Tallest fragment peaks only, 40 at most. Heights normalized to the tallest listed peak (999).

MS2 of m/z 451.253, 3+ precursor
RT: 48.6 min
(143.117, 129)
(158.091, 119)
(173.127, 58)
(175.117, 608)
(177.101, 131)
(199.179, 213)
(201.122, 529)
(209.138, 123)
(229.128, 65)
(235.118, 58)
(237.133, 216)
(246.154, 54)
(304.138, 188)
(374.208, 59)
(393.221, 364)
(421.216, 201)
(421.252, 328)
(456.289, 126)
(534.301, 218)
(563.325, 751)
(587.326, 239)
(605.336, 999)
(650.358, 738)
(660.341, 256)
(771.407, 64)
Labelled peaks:
- y_1, 175.117
- y_2, 246.154
- y_3, 393.221
- y_5, 563.325
- y_6, 650.358
- y_7²⁺, 374.208
- b_4, 421.216
- b_5, 534.301
- b_6, 605.336
- y_1-NH3, 158.091
- y_2-NH3, 229.128
- b_3-H2O, 304.138
- b_6-H2O, 587.326
- b_8-H2O, 771.407
- int. SL-CO, 173.127
- int. SL, 201.122
- int. HV-CO, 209.138
- int. PH, 235.118
- int. HV, 237.133
- int. HVLA, 421.252
Candidate: SPHVLAPSLGFAR
Probability: 98%
Not ruled out: n/a
PTMs: none | Elemental formula: C62H98N18O16 | Calculated monoisotopic mass: 1350.7408 Da | Share of listed intensity explained: 87% | Cleavages seen: 8 of 12

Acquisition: Proteolytic enzyme: trypsin. The mass spectrometer was Q Exactive.